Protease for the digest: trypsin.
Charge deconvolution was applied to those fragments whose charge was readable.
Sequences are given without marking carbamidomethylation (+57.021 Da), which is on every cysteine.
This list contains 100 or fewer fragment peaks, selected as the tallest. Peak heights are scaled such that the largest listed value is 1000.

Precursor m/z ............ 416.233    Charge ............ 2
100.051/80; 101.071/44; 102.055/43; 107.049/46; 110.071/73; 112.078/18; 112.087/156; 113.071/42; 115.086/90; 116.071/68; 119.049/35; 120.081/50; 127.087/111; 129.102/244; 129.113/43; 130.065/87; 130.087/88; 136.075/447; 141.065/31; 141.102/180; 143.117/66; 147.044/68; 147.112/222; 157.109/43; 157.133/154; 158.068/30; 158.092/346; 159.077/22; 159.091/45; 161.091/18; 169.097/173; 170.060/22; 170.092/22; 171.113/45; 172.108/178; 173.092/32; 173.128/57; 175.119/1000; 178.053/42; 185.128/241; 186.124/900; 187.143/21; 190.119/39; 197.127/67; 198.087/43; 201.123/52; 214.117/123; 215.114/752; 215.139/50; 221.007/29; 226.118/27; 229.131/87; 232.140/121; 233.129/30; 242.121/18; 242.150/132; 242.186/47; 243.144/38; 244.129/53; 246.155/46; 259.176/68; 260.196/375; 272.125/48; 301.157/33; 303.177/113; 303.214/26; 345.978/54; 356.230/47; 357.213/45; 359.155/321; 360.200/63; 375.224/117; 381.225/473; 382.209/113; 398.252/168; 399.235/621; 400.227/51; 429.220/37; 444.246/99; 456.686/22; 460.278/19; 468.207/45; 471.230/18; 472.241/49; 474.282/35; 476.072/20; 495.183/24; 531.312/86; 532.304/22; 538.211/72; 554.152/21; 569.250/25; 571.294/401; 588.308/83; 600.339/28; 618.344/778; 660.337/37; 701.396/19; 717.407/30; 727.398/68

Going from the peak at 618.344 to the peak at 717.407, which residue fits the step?
The difference is 99.063, which corresponds to valine (V), residue mass 99.068.

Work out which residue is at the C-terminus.
Lysine, K.

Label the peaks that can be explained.
147.112 (y1 +K), 260.196 (y2 +I), 375.224 (y3 +D), 531.312 (y5 +GV), 618.344 (y6 +S), 717.407 (y7 +V), 214.117 (b2 +NV), 129.102 (y1-H2O), 130.087 (y1-NH3), 242.186 (y2-H2O), 357.213 (y3-H2O), 600.339 (y6-H2O), 186.124 (a2), 226.118 (internal VSG-H2O), 244.129 (internal VSG), 272.125 (internal GVD), 359.155 (internal SGVD)

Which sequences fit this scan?
NVSGVDIK
Confidence: 99%

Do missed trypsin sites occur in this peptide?
No missed cleavages.

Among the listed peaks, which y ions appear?
y1, y2, y3, y5, y6 and y7.

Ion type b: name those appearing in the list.
b2.